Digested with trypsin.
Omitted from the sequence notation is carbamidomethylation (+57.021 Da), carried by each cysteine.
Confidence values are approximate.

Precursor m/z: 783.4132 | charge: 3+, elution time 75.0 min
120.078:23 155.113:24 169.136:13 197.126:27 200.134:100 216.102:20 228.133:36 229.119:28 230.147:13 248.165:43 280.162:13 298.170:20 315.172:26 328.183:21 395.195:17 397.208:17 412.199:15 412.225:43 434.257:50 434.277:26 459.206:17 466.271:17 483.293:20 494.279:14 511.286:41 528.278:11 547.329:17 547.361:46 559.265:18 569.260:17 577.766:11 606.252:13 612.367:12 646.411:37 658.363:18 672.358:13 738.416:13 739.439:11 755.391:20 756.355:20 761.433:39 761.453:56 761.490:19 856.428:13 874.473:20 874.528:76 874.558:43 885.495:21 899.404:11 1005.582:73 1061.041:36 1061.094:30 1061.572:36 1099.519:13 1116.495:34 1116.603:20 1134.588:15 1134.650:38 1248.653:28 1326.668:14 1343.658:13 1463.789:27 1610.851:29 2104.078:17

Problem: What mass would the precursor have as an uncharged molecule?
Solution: The calculation (m/z − 1.00728) × 3 returns 2347.218 Da.

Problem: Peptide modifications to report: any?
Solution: No reportable modification.

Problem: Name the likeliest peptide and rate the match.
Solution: NIPVTNVFNTNEMIDVISVTK (99%)

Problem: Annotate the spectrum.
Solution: 874.53 is y8, 1005.58 is y9, 434.26 is y4, 248.17 is y2, 511.29 is PVTNV internal, 761.43 is y7, 646.41 is y6, 228.13 is b2, 1061.04 is y19^2+, 1248.65 is y11, 120.08 is immonium F, 885.50 is b8, 1116.60 is y10-H2O, 2104.08 is y19-NH3, 1134.59 is y10, 494.28 is y9-H2O^2+, 230.15 is y2-H2O, 1343.66 is b12, 738.42 is b7

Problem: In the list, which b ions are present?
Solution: b2, b7, b8 and b12.

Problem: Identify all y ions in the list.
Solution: y2, y4, y6, y7, y8, y9, y10, y11 and y19.